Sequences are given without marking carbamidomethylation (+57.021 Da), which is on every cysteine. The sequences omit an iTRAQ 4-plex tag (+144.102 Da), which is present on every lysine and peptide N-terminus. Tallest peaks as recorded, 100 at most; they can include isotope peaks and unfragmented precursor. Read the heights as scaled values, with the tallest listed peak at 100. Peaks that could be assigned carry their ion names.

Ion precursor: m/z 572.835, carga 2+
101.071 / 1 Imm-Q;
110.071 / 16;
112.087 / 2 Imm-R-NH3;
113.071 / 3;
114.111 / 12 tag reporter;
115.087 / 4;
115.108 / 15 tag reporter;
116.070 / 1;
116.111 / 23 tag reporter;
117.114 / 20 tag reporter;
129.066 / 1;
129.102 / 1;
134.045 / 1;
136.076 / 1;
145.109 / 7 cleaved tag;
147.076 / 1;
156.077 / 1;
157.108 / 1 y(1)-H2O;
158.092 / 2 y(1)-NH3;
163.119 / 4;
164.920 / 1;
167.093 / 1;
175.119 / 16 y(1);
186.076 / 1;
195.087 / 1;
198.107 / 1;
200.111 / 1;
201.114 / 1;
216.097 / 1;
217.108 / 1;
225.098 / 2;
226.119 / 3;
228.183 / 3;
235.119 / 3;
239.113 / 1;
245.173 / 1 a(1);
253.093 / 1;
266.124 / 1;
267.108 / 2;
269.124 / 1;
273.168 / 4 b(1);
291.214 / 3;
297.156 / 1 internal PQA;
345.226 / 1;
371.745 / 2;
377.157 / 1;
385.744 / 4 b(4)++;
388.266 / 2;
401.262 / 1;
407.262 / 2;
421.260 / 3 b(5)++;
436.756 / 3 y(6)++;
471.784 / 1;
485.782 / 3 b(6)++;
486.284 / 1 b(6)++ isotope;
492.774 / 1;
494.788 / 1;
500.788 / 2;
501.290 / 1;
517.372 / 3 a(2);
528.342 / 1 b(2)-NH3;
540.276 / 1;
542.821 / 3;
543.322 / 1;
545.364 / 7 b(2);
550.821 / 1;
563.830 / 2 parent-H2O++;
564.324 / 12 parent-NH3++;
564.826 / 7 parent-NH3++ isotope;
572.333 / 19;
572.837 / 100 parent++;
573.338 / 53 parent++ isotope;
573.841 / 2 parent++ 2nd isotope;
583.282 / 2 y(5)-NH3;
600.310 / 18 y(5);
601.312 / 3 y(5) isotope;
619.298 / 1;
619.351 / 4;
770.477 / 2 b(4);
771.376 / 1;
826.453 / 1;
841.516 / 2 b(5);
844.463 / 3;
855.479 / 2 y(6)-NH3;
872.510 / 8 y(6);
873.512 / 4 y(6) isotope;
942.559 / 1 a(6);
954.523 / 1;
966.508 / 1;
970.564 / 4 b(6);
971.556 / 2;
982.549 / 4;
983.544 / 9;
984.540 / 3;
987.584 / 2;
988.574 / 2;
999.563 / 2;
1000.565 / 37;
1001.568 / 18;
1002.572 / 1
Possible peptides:
#1 QKPQAER (0.85)
Chemical formula: C43[13C]6H85N15[15N]2O14 | Monoisotopic mass: 1143.6604 Da | Backbone bonds with an ion: 5 of 6 | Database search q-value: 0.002 | Residues the ladder does not order: P3-Q4

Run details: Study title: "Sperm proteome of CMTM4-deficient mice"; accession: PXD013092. The material is from Mus musculus. Sample details: material: sperm; itraq mix: Cmtm4 knockout and wild type. Peptides were generated by digestion with trypsin. The peptides were measured on Q Exactive.